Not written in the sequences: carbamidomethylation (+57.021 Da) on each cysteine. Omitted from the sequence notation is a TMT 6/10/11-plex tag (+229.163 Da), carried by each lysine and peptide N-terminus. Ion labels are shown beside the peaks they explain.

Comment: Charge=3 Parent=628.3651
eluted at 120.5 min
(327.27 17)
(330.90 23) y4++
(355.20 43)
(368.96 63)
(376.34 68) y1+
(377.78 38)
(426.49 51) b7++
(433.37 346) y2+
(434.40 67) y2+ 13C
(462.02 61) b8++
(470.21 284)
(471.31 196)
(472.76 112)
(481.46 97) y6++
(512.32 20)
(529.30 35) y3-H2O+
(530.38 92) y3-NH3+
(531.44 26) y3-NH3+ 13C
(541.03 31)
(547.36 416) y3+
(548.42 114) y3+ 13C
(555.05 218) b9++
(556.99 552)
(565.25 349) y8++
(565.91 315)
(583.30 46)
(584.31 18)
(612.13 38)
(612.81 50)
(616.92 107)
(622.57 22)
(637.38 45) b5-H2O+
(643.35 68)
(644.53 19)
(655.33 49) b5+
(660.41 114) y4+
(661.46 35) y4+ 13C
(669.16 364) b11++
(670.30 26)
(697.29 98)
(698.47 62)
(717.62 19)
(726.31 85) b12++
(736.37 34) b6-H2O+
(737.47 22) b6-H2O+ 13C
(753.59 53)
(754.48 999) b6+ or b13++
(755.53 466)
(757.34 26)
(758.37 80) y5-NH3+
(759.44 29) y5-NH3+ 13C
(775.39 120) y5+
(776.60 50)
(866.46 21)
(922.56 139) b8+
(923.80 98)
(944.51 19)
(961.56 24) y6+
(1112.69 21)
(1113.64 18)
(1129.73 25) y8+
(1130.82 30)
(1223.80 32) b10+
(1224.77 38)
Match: GLAPSVPAWDLNGK - 0.99
Calculated monoisotopic mass: 1882.0718 Da | Intensity explained: 57% | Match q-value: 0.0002 | Stretches of unproven order: G1-S5

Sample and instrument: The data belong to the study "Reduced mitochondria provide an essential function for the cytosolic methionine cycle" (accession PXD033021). Species: Paratrimastix pyriformis. Sample details: material: cells; tmt channels: differential centrifugation subcellular fractions (LOPIT). Digestion protease: trypsin. The instrument in this experiment was Orbitrap Fusion; ions were fragmented by CID. Fragment m/z values are accurate only to about 0.5.